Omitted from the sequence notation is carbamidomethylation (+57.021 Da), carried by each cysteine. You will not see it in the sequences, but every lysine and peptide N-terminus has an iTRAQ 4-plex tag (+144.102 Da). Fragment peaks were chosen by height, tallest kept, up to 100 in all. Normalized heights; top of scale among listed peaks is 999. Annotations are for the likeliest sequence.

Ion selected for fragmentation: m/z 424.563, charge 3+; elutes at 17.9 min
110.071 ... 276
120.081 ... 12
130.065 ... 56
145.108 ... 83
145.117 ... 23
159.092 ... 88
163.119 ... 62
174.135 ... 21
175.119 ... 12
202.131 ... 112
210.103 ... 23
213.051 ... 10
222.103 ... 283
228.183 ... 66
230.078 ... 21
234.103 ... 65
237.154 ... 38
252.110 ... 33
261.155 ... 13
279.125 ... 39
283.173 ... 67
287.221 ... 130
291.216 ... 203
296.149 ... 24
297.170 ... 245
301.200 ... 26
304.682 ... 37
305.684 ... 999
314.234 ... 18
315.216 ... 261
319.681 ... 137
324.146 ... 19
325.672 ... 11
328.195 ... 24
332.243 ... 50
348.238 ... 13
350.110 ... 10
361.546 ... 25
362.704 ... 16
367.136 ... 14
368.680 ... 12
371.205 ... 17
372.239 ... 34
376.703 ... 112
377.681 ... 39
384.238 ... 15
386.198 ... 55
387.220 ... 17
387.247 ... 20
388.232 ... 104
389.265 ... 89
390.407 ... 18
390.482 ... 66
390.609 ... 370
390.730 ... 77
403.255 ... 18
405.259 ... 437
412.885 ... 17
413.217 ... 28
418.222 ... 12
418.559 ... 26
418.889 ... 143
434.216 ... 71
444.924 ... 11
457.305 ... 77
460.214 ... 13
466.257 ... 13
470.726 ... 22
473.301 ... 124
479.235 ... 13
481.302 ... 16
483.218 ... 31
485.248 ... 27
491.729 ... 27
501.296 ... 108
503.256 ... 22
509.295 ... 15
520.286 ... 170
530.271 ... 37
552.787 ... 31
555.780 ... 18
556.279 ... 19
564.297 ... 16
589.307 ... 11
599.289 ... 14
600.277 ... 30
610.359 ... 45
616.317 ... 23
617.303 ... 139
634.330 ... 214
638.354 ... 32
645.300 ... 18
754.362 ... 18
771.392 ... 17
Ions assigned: {"291.22": "y1", "405.26": "y2", "520.29": "y3", "634.33": "y4", "771.39": "y5", "386.20": "y5^2", "479.24": "y6^2", "202.13": "b1", "315.22": "b2", "501.30": "b3", "638.35": "b4", "319.68": "b4^2", "376.70": "b5^2", "434.22": "b6^2", "387.25": "y2-H2O", "388.23": "y2-NH3", "503.26": "y3-NH3", "616.32": "y4-H2O", "617.30": "y4-NH3", "754.36": "y5-NH3", "377.68": "y5-NH3^2", "470.73": "y6-NH3^2", "174.14": "a1", "287.22": "a2", "473.30": "a3", "610.36": "a4", "418.56": "precursor-H2O^3", "418.89": "precursor-NH3^3", "230.08": "internal ND", "252.11": "internal HN", "296.15": "internal WH-CO", "324.15": "internal WH", "367.14": "internal HND", "110.07": "imm. H", "159.09": "imm. W"}
Best match: GIWHNDNK
ID confidence: 99%
Modifications: only the fixed ones | Formula: C51[13C]6H86N16[15N]2O15 | Calculated mass: 1270.6662 Da | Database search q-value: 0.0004 | Precursor neutral mass: 1270.667 Da | Order taken from the database: none

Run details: The sample was taken from Homo sapiens. Recorded for this sample: strain: HCT116; material: cells; health: colorectal cancer; itraq mix: metastatic clone (116, 117) vs non-metastatic parent clone (114, 115). The protease here was trypsin. The instrument used was LTQ Orbitrap Velos.